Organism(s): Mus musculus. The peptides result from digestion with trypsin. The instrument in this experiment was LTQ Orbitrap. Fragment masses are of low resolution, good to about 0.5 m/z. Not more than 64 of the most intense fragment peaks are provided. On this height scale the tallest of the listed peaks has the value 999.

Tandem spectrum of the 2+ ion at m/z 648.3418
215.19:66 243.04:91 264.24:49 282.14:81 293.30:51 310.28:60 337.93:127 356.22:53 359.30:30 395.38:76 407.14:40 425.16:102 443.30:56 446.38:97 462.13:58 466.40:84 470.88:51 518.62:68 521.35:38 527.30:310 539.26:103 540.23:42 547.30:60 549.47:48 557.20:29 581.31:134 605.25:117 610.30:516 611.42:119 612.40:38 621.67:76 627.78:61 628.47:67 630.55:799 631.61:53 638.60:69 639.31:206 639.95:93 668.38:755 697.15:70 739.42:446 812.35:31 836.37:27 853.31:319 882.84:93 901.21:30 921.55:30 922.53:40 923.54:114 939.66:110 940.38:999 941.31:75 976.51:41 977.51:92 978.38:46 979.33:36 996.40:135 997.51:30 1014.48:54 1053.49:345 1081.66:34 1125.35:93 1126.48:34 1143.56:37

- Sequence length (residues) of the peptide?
  Length: 12 residues.

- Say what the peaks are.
  215.19 a2+ | 243.04 b2+ | 264.24 y2-H2O+ | 282.14 y2+ | 356.22 b3+ | 395.38 y3+ | 425.16 b4-H2O+ | 443.30 b4+ | 466.40 y4+ | 470.88 y9++ | 527.30 y10++ | 539.26 b5-H2O+ | 557.20 b5+ | 581.31 y5+ | 610.30 b6-H2O+ | 611.42 b6-H2O+ 13C | 628.47 b6+ | 639.31 precursor-H2O++ | 668.38 y6+ | 739.42 y7+ | 812.35 b8-H2O+ | 836.37 y8-NH3+ | 853.31 y8+ | 901.21 b9+ | 922.53 y9-H2O+ | 923.54 y9-NH3+ | 940.38 y9+ | 941.31 y9+ 13C | 996.40 b10-H2O+ | 1014.48 b10+ | 1053.49 y10+ | 1125.35 b11-H2O+ | 1143.56 b11+

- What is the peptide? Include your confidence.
  ELISNASDALEK[Label:13C(6)]
Confidence: confident, 99%

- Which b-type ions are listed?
  b2, b3, b4, b5, b6, b9, b10 and b11.